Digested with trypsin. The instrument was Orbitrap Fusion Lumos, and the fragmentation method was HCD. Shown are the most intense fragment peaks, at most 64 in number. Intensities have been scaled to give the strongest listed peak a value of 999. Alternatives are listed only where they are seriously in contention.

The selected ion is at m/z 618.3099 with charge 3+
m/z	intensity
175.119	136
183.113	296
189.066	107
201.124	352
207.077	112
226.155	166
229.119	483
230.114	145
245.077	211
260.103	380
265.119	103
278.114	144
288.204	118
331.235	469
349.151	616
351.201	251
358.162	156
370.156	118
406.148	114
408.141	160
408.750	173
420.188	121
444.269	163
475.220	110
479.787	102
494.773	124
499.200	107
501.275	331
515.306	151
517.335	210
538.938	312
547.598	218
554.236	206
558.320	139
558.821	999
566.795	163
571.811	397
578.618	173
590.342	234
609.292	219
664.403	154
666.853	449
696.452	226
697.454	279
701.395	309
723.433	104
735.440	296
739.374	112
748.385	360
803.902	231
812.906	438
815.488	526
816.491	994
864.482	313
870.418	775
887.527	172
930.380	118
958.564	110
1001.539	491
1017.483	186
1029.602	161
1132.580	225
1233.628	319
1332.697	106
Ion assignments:
| m/z | ion |
|---|---|
| 331.24 | y(2) |
| 517.34 | y(4) |
| 664.40 | y(5) |
| 735.44 | y(6) |
| 864.48 | y(7) |
| 1001.54 | y(8) |
| 501.28 | y(8)²⁺ |
| 1132.58 | y(9) |
| 566.80 | y(9)²⁺ |
| 1233.63 | y(10) |
| 1332.70 | y(11) |
| 666.85 | y(11)²⁺ |
| 748.39 | y(12)²⁺ |
| 812.91 | y(13)²⁺ |
| 870.42 | y(14)²⁺ |
| 229.12 | b(2) |
| 358.16 | b(3) |
| 739.37 | y(12)-H2O²⁺ |
| 803.90 | y(13)-H2O²⁺ |
| 201.12 | a(2) |
| 370.16 | TMH internal |
| 408.14 | DEY internal |
| 499.20 | TMHE internal |
Plausible peptides:
1) LDEYVTMHEAFSVK[Propionyl]K, 0.85
2) something unlisted, 0.15
Monoisotopic mass: 1851.9077 Da | Mass error: +0.1 ppm | Explained intensity: 41% | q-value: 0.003 | Observed mass: 1851.908 Da